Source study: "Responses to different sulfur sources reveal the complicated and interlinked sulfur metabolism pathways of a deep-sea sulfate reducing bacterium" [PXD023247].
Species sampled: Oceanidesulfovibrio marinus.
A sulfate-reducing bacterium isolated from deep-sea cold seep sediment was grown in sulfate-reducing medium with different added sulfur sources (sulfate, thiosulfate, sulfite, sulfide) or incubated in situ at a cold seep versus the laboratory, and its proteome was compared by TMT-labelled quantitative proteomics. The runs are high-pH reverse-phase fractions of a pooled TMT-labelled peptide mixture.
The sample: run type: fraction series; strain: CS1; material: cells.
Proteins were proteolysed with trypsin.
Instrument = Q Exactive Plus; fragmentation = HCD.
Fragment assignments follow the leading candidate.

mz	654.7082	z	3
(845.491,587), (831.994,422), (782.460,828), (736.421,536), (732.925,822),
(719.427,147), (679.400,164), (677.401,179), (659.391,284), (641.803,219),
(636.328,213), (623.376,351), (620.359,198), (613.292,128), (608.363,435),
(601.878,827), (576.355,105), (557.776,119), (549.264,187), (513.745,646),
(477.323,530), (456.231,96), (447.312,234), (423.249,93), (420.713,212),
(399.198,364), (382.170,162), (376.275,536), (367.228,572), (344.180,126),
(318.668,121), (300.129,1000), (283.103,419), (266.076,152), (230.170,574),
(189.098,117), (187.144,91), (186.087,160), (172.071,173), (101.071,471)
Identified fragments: 376.275 y1, 447.312 y2, 576.355 y3, 677.401 y4, 845.491 y6, 423.249 y6^2, 601.878 y7^2, 659.391 y8^2, 732.925 y9^2, 782.460 y10^2, 831.994 y11^2, 172.071 b2, 300.129 b3, 399.198 b4, 283.103 b3-17, 382.170 b4-17, 186.087 int. GQ, 620.359 int. FDK(tmt), 719.427 int. VFDK(tmt), 101.071 immonium Q, 230.170 tag ion
Suggested sequence: NGQVVFDK(tmt)PATEAK(tmt) (confidence 99%)
Mods: a TMT 6/10/11-plex tag on K8 and a TMT 6/10/11-plex tag on K14; Theoretical neutral mass: 1961.0988 Da; Mass error: +2.0 ppm; Explained intensity: 63%; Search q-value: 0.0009